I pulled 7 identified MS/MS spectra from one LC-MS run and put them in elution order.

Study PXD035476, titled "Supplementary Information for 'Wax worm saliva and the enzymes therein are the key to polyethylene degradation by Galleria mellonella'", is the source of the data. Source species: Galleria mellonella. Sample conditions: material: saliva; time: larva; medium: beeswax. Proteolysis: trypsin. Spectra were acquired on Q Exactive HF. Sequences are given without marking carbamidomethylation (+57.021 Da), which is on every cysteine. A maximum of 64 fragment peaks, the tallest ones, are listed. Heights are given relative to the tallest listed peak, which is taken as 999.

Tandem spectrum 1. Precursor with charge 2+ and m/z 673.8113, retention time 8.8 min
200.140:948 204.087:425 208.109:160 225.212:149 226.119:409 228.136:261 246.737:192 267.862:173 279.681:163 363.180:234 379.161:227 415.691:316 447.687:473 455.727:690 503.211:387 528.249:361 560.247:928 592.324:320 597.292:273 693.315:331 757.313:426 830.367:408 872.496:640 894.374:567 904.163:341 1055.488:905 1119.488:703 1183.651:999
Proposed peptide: NIPQHCGAM[Oxidation]FR
Reliability: 90%
Molecular formula: C56H87N19O16S2
Calculated monoisotopic mass: 1345.6020 Da
Mass error: +4.5 ppm
Backbone bonds with an ion: 3 of 10
Measured neutral mass: 1345.608 Da
Assigned peaks: 757.313: y6, 379.161: y6^2, 894.374: y7, 447.687: y7^2, 1119.488: y9, 560.247: y9^2, 228.136: b2, 693.315: y6-64, 415.691: y7-64^2, 503.211: y8-17^2, 1055.488: y9-64, 528.249: y9-64^2, 200.140: a2, 226.119: int. PQ, 363.180: int. PQH

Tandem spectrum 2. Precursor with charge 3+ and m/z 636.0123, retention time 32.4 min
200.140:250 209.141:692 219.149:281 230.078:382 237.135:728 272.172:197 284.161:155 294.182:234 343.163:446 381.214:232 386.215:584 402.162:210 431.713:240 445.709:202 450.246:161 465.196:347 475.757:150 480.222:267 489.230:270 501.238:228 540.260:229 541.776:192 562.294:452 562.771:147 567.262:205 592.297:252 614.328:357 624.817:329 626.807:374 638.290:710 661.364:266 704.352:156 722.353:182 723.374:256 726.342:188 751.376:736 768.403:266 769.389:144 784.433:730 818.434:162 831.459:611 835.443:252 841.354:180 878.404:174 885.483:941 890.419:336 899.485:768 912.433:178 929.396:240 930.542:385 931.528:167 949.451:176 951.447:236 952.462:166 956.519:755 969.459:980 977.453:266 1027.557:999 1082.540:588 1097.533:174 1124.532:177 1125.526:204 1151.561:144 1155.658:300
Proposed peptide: HVNSEAIKAATGLLDNPR
Reliability: 99%
Molecular formula: C81H136N26O27
Calculated monoisotopic mass: 1905.0068 Da
Mass error: +4.3 ppm
Backbone bonds with an ion: 12 of 17
Measured neutral mass: 1905.015 Da
Assigned peaks: 272.172: y2, 386.215: y3, 501.238: y4, 614.328: y5, 784.433: y7, 885.483: y8, 956.519: y9, 1027.557: y10, 1155.658: y11, 835.443: y16^2, 237.135: b2, 567.262: b5, 638.290: b6, 751.376: b7, 475.757: b9^2, 209.141: a2, 343.163: int. LDN, 402.162: int. NSEA

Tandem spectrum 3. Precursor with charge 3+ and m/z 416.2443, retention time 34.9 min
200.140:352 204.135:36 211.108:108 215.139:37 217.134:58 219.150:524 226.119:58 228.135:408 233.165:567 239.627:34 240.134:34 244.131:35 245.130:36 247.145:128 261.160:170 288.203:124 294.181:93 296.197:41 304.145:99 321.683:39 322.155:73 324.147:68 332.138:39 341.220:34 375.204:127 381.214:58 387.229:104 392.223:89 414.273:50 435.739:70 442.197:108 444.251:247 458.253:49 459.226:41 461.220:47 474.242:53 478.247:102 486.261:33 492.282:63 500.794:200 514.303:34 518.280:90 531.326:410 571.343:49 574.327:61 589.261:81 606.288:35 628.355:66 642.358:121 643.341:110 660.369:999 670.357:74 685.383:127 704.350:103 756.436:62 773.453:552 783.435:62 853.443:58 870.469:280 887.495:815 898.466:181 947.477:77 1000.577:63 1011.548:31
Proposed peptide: VFLNIEDKLR
Reliability: 99%
Molecular formula: C57H95N15O16
Calculated monoisotopic mass: 1245.7081 Da
Mass error: +2.4 ppm
Backbone bonds with an ion: 7 of 9
Measured neutral mass: 1245.711 Da
Assigned peaks: 288.203: y2, 531.326: y4, 660.369: y5, 773.453: y6, 387.229: y6^2, 887.495: y7, 444.251: y7^2, 1000.577: y8, 500.794: y8^2, 574.327: y9^2, 247.145: b2, 200.140: y3-17^2, 514.303: y4-17, 642.358: y5-18, 643.341: y5-17, 321.683: y5-18^2, 870.469: y7-17, 435.739: y7-17^2, 492.282: y8-17^2, 219.150: a2, 228.135: int. LN, 233.165: int. FL-28, 244.131: int. DK, 261.160: int. FL, 341.220: int. LNI, 375.204: int. FLN

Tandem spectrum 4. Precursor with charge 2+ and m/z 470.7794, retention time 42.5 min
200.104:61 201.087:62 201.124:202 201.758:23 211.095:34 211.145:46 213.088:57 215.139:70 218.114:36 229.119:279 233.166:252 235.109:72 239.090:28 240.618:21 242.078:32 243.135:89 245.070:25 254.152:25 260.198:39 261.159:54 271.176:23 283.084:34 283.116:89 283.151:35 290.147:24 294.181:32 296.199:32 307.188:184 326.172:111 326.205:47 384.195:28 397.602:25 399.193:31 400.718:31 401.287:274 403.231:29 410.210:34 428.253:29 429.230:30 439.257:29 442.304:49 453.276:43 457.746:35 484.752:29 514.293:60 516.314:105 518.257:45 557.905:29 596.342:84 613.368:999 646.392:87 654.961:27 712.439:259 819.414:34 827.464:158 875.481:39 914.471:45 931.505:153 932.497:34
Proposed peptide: LDVPDLIR
Reliability: 99%
Molecular formula: C42H73N11O13
Calculated monoisotopic mass: 939.5389 Da
Mass error: +5.6 ppm
Backbone bonds with an ion: 5 of 7
Measured neutral mass: 939.544 Da
Assigned peaks: 401.287: y3, 516.314: y4, 613.368: y5, 307.188: y5^2, 712.439: y6, 827.464: y7, 229.119: b2, 271.176: y2-17, 596.342: y5-17, 201.124: a2, 213.088: int. PD, 326.172: int. PDL, 439.257: int. PDLI

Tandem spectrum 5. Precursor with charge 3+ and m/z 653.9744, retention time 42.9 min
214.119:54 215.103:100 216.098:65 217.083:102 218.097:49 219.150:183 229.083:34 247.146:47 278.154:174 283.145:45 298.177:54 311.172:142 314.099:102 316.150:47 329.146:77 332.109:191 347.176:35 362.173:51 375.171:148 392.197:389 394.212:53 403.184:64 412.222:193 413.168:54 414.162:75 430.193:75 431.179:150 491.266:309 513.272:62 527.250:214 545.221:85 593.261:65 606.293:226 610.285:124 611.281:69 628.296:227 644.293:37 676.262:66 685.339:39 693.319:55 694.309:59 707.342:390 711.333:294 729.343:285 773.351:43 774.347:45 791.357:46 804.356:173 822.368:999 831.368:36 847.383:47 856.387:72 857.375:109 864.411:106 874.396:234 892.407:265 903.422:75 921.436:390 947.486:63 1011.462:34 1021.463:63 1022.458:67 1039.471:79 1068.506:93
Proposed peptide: TPVNTDTYFVDTDVNMK
Reliability: 99%
Molecular formula: C85H130N20O31S
Calculated monoisotopic mass: 1958.8932 Da
Mass error: +4.2 ppm
Backbone bonds with an ion: 13 of 16
Measured neutral mass: 1958.901 Da
Assigned peaks: 278.154: y2, 392.197: y3, 491.266: y4, 606.293: y5, 707.342: y6, 822.368: y7, 921.436: y8, 1068.506: y9, 298.177: b3, 412.222: b4, 513.272: b5, 628.296: b6, 729.343: b7, 892.407: b8, 1039.471: b9, 375.171: y3-17, 804.356: y7-18, 903.422: y8-18, 394.212: b4-18, 610.285: b6-18, 711.333: b7-18, 874.396: b8-18, 1021.463: b9-18, 1022.458: b9-17, 864.411: a8, 214.119: int. VN, 215.103: int. VD, 216.098: int. NT, 217.083: int. TD, 219.150: int. FV-28, 247.146: int. FV, 311.172: int. PVN, 314.099: int. DTD-18, 316.150: int. VDT, 329.146: int. DVN, 332.109: int. DTD, 362.173: int. FVD, 430.193: int. VNTD, 431.179: int. VDTD, 527.250: int. PVNTD

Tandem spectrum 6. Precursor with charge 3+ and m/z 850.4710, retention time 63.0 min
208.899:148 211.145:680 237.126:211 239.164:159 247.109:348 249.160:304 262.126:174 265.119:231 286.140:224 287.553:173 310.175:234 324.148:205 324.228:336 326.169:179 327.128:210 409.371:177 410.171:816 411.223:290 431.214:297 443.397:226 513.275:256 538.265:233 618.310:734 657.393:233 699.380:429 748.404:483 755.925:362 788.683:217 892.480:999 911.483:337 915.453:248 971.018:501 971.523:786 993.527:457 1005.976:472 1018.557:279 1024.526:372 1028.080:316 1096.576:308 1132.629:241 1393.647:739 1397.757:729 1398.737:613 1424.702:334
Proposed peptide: IGDPLLSETLIGPLHTPAALETYK
Reliability: 90%
Molecular formula: C117H189N27O36
Calculated monoisotopic mass: 2548.3789 Da
Mass error: +4.8 ppm
Backbone bonds with an ion: 8 of 23
Measured neutral mass: 2548.391 Da
Assigned peaks: 310.175: y2, 411.223: y3, 892.480: y8, 993.527: y9, 1397.757: y13, 699.380: y13^2, 755.925: y14^2, 971.018: y18^2, 1132.629: y21^2, 286.140: b3, 262.126: y4-17^2, 1018.557: y19-18^2, 324.228: int. PLL, 326.169: int. DPL, 431.214: int. LSET, 971.523: y18^2+i

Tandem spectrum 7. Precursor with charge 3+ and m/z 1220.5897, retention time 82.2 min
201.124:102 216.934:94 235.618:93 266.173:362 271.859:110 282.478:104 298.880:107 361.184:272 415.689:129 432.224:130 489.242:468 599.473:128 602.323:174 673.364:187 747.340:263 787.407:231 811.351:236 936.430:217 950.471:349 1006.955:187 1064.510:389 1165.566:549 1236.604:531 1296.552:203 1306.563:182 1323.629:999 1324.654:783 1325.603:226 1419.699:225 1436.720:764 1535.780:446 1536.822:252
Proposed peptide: VTLTEDNYCAELTEVTDGLVLSATNYNALGAGER
Reliability: 90%
Molecular formula: C155H247N41O59S
Calculated monoisotopic mass: 3658.7309 Da
Mass error: +4.5 ppm
Backbone bonds with an ion: 16 of 33
Measured neutral mass: 3658.747 Da
Assigned peaks: 361.184: y3, 432.224: y4, 489.242: y5, 602.323: y6, 673.364: y7, 787.407: y8, 950.471: y9, 1064.510: y10, 1165.566: y11, 1236.604: y12, 1323.629: y13, 1436.720: y14, 1535.780: y15, 201.124: b2, 936.430: b8, 1296.552: b11, 1419.699: y14-17